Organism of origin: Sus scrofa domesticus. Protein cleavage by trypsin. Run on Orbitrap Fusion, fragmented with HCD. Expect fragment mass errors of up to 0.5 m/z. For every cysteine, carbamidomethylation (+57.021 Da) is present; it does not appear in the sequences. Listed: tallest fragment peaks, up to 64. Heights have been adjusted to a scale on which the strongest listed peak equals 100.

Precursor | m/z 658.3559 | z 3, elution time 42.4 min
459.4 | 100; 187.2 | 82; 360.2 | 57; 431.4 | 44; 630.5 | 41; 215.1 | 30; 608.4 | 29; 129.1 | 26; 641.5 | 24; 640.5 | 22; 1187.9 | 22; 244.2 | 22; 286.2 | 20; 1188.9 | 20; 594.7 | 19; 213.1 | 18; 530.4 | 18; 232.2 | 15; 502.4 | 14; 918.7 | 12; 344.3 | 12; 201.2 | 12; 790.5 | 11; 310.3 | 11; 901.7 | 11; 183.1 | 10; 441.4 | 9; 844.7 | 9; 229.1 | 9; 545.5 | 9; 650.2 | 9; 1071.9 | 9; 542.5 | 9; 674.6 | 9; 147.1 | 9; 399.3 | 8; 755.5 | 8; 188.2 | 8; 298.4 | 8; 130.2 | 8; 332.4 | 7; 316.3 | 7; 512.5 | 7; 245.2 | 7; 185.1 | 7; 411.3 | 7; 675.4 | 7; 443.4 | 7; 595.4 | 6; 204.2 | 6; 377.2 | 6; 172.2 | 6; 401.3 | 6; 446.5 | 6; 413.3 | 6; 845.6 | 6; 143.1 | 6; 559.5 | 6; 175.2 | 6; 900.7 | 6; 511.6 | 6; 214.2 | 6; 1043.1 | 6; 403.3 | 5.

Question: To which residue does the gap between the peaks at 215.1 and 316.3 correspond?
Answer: The gap amounts to 101.2; the matching residue is threonine (T) at residue mass 101.0.

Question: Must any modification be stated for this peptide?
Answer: No modifications to list.

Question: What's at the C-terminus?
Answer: Lysine, K.

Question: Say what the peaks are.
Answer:
  129.1 y1-H2O
  147.1 y1
  187.2 a2
  204.2 y2
  215.1 b2
  298.4 b3-H2O
  316.3 b3
  332.4 y3
  401.3 a4
  411.3 b4-H2O
  413.3 y4-H2O
  431.4 y4
  502.4 y9²⁺
  530.4 a5
  545.5 y5
  594.7 y11²⁺
  641.5 b12-H2O²⁺
  650.2 y12-H2O²⁺ or b12²⁺
  674.6 y6
  1187.9 y11
  1188.9 y11 M+1

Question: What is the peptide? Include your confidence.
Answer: TITLEVEPSDTIENVKGK 0.99

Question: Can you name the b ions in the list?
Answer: b2 and b3.